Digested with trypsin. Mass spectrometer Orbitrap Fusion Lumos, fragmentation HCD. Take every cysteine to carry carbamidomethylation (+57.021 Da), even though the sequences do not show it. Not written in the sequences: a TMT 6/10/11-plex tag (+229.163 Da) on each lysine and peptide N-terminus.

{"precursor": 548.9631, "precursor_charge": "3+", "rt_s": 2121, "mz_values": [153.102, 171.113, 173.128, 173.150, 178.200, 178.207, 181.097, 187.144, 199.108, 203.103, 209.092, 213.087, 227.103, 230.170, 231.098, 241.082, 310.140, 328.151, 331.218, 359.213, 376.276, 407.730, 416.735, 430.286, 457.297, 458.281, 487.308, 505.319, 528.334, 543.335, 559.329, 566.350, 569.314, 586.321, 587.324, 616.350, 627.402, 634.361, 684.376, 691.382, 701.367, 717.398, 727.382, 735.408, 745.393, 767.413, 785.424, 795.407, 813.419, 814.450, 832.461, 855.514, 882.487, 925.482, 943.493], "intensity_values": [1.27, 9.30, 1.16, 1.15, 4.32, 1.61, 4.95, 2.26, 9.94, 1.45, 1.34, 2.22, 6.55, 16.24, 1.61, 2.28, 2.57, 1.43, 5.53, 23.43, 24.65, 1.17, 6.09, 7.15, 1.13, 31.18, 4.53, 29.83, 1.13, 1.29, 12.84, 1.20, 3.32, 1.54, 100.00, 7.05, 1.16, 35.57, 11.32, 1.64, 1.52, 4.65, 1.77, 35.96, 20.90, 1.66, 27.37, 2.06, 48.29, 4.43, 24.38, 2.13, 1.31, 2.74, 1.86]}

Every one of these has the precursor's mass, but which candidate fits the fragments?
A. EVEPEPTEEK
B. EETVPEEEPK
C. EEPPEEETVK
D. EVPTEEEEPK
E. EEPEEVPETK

A. Matched fragment ions of the b and y series: 11 for A, 3 for B, 2 for C, 4 for D and 2 for E.

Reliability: high, 99%
Peak labels:
PT-CO internal	171.113
PT-H2O internal	181.097
PT internal	199.108
TE-CO internal	203.103
EP-H2O internal	209.092
TE-H2O internal	213.087
EP internal	227.103
tag ion	230.170
TE internal	231.098
EPT-H2O internal	310.140
EPT internal	328.151
a1	331.218
b1	359.213
y1	376.276
y5-H2O 2+	407.730
y5 2+	416.735
a2	430.286
b2	458.281
y2-H2O	487.308
y2	505.319
a3	559.329
b3-H2O	569.314
b3	587.324
y3-H2O	616.350
y3	634.361
b4	684.376
y4-H2O	717.398
y4	735.408
a5	785.424
b5-H2O	795.407
b5	813.419
y5-H2O	814.450
y5	832.461
y6-H2O	943.493